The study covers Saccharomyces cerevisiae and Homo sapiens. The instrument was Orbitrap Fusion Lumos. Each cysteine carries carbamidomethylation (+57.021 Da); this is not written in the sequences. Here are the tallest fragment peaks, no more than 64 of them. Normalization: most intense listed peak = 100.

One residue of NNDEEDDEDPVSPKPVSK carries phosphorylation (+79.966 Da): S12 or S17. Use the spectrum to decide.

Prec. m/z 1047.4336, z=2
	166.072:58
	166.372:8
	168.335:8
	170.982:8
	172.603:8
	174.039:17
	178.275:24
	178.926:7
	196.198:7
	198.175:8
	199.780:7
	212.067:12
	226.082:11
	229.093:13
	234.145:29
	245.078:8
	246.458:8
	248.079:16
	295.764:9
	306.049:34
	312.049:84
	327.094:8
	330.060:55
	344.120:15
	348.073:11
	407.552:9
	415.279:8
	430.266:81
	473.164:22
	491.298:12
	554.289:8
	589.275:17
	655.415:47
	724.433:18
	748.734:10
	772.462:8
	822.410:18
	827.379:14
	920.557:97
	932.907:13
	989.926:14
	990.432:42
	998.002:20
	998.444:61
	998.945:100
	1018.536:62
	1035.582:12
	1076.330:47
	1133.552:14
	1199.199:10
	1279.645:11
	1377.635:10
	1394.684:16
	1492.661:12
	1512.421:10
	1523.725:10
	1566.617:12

The residue carrying it is S12: NNDEEDDEDPVS[Phospho]PKPVSK. The assignment to S12 agrees with y2 at 234.145, y4 at 430.266 and y6 at 655.415, while the assignment to S17 does not.

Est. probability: 0.99
Annotated peaks: 212.067 b2-NH3, 229.093 b2, 234.145 y2, 245.078 internal DE, 327.094 b3-NH3, 344.120 b3, 430.266 y4, 473.164 b4, 589.275 internal PVS[Phospho]PK, 655.415 y6, 724.433 y7-H3PO4, 822.410 y7, 920.557 y9-H3PO4, 998.444 p-H3PO4(2+), 998.945 p-H3PO4(2+) iso1, 1018.536 y9, 1035.582 y10-H3PO4, 1076.330 b9, 1133.552 y10, 1279.645 y12-H3PO4, 1377.635 y12, 1394.684 y13-H3PO4, 1492.661 y13, 1523.725 y14-H3PO4, 1566.617 b14-H3PO4